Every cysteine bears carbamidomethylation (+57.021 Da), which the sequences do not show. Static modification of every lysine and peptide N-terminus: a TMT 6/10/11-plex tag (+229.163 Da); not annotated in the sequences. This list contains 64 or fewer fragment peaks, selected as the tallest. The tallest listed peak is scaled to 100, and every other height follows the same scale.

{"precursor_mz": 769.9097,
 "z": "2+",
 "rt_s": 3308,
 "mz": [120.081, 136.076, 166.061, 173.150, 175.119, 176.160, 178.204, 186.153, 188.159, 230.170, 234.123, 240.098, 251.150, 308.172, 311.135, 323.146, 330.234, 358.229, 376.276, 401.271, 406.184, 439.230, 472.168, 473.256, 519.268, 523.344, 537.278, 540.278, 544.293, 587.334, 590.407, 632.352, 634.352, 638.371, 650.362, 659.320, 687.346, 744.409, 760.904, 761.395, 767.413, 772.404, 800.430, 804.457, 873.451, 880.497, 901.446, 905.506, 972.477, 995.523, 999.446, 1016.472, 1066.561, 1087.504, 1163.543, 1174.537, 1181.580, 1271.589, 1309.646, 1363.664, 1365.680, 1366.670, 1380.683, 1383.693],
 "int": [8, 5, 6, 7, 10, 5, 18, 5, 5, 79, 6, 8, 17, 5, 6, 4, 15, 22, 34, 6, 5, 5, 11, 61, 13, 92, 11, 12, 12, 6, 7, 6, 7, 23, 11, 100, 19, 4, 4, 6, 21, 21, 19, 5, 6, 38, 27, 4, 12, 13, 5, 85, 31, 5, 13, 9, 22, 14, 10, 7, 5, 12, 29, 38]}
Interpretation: QDADIEDFK, probability 99%
Molecular formula: C62[13C]8H109N13[15N]2O23 | Precursor mass error: +1.2 ppm | Intensity explained: 65% | Cleavages seen: 8 of 8 | From protein: Endoplasmic reticulum chaperone BiP (Hspa5, P20029) | Location: 610-618 | Organism: Mus musculus | Precursor neutral mass: 1537.805 Da | Order not shown by the fragments: none
Fragment matches: 659.32 b4, 523.34 y2, 1016.47 b7, 230.17 cleaved tag, 473.26 b2, 880.50 y5, 376.28 y1, 1066.56 y7, 901.45 b6, 638.37 y3, 358.23 b1, 1181.58 y8, 767.41 y4, 772.40 b5, 330.23 a1, 1163.54 b8, 995.52 y6, 544.29 b3, 120.08 imm. F, 873.45 a6, 761.40 parent-NH3++, 999.45 b7-NH3, 760.90 parent-H2O++, 744.41 a5

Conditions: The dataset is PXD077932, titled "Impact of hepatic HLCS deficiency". The sample under study is from Mus musculus. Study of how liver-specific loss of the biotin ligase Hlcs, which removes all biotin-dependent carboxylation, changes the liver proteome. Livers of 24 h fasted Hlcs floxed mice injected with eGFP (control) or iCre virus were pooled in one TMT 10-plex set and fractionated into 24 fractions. Experimental condition: run type: fraction series; material: liver; genotype: Hlcs floxed; time: 24 h fasted; tmt mix: eGFP-injected control and iCre-injected Hlcs liver knockout; fraction: 22. For digestion, trypsin was used. Mass spectrometer: Orbitrap Fusion Lumos. Fragmentation method: HCD.